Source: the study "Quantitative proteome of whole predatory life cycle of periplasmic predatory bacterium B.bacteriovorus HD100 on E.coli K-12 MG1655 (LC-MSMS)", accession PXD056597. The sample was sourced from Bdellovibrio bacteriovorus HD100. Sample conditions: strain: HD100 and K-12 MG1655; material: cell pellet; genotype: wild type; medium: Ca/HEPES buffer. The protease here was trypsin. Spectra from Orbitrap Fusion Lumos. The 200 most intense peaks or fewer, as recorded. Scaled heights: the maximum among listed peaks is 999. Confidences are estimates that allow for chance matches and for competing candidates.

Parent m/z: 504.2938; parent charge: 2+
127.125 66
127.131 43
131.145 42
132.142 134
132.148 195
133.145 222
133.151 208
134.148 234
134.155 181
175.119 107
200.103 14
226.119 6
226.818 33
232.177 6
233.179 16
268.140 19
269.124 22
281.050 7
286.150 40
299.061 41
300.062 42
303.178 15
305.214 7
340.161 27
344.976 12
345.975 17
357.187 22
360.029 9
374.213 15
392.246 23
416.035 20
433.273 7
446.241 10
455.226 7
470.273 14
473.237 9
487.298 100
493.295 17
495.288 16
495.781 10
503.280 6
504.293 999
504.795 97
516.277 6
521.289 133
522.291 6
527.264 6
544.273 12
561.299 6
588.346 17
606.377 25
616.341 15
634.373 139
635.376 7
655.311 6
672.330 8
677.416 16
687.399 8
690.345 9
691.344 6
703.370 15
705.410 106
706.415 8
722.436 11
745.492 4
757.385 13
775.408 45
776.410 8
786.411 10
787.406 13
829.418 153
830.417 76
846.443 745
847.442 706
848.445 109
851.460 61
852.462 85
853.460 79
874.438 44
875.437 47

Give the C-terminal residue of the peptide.
Arginine, written R.

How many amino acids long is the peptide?
A total of 7 residues.

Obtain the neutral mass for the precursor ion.
It is 1006.573 Da, since (m/z − 1.00728) × 2 gives that value.

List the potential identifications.
(tmtpro)-SELAAGR
Conf.: 98%

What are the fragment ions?
ion	m/z
reporter	127.125
reporter	127.131
reporter	131.145
reporter	132.142
reporter	132.148
reporter	133.145
reporter	133.151
reporter	134.148
reporter	134.155
y1	175.119
int. AAG	200.103
y3-NH3	286.150
y3	303.178
tag ion	305.214
y4-NH3	357.187
y4	374.213
b1	392.246
y5-NH3	470.273
y5	487.298
a2	493.295
p-H2O 2+	495.288
p-NH3 2+	495.781
p 2+	504.293
p 2+ M+1	504.795
b2	521.289
b2 M+1	522.291
a3	606.377
y6	616.341
b3	634.373
b3 M+1	635.376
a4	677.416
b4-H2O	687.399
b4	705.410
b4 M+1	706.415